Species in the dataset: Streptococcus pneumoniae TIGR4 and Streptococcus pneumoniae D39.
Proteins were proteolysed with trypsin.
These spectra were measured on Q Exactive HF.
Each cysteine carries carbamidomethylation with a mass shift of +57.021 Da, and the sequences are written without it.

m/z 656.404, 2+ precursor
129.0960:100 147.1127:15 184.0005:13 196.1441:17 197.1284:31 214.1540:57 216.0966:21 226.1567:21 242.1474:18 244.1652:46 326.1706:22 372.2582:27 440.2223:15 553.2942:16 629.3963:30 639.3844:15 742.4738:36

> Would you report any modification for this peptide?
No modification to report.

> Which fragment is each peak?
147.1127 is y1; 214.1540 is a2; 216.0966 is internal TN; 242.1474 is b2; 244.1652 is y2; 326.1706 is b3-NH3; 372.2582 is y3; 440.2223 is b4-NH3; 553.2942 is b5-NH3; 629.3963 is y6; 742.4738 is y7

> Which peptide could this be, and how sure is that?
1. QITNILSGIKPK (99%)

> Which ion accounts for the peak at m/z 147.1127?
What appears at m/z 147.1127 is y1, namely the last residue (K), charge 1+.